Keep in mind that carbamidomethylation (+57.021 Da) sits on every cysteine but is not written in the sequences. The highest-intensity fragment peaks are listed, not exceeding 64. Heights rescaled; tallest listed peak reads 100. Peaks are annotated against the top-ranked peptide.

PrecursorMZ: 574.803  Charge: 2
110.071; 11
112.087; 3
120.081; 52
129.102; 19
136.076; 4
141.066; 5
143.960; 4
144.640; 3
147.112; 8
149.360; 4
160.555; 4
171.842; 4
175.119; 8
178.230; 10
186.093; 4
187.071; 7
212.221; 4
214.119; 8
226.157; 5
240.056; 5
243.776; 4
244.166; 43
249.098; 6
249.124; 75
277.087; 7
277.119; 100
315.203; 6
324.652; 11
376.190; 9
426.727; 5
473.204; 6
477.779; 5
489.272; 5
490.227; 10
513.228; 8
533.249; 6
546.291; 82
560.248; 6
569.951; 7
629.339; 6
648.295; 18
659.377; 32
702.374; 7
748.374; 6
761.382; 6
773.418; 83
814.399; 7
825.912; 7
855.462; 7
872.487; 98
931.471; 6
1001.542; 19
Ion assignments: Imm-F 120.08, y1-H2O+ 129.10, y1+ 147.11, internal VN 214.12, y2-H2O+ 226.16, y2+ 244.17, a2+ 249.12, b2+ 277.12, y3+ 315.20, b3+ 376.19, b4-NH3+ 473.20, y5+ 489.27, b4+ 490.23, y6+ 546.29, y7+ 659.38, y8+ 773.42, y9-NH3+ 855.46, y9+ 872.49, y10+ 1001.54
Interpretation: FEVNIGSSAPK
Posterior probability: 99%
Modified residues: none; Intensity explained: 76%

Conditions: Digestion enzyme: trypsin. Run on Orbitrap Fusion Lumos, fragmented with HCD.